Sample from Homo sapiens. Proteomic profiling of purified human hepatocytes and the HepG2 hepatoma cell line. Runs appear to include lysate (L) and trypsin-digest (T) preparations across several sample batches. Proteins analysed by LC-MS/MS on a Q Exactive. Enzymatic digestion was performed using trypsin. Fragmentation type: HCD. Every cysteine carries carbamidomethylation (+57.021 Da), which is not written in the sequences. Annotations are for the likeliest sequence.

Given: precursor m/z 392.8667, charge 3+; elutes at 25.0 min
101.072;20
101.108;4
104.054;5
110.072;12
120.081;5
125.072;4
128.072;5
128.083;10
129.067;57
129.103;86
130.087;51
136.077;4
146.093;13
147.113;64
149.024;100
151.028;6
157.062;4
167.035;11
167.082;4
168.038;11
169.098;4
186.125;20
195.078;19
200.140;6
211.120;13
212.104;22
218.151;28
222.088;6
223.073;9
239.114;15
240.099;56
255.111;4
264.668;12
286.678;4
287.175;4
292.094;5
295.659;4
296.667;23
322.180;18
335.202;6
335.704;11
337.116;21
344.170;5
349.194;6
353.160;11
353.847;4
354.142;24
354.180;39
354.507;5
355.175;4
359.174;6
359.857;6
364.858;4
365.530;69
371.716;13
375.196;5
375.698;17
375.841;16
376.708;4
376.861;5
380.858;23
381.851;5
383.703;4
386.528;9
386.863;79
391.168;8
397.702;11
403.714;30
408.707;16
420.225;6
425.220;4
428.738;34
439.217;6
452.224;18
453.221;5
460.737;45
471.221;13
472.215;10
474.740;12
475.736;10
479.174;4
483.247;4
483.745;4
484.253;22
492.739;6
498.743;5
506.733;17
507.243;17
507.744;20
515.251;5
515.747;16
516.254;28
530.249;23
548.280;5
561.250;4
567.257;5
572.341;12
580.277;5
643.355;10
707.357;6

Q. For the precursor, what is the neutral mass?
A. It comes to 1175.578 Da, via (m/z − 1.00728) × 3.

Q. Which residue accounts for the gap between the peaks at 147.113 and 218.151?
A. The residue mass of alanine (A) is 71.037, which matches the gap of 71.038.

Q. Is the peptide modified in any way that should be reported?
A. Yes. Mods: oxidation on M8.

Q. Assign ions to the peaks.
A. 147.113 is y1, 218.151 is y2, 296.667 is y5++, 707.357 is y6, 354.180 is y6++, 403.714 is y7++, 460.737 is y8++, 515.747 is b9++, 129.103 is y1-H2O, 130.087 is y1-NH3, 200.140 is y2-H2O, 264.668 is y5-CH4SO++, 643.355 is y6-CH4SO, 322.180 is y6-CH4SO++, 371.716 is y7-CH4SO++, 428.738 is y8-CH4SO++, 516.254 is y9-NH3++, 239.114 is b2-H2O, 240.099 is b2-NH3, 353.160 is b3-H2O, 354.142 is b3-NH3, 452.224 is b4-H2O, 567.257 is b5-H2O, 397.702 is b7-H2O++, 471.221 is b8-H2O++, 506.733 is b9-H2O++, 101.072 is a1, 386.863 is prec-H2O+++, 101.108 is immonium K, 104.054 is immonium M

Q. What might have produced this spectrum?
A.
  QQNVDRAM[+15.9949]AK [confident, 99%]

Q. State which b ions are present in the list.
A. b9.

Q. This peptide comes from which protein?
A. Dehydrogenase/reductase SDR family member 2, mitochondrial (DHRS2, Q13268), residues 70 to 79.

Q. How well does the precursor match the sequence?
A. Theory gives m/z 392.8645; the error is then +5.6 ppm.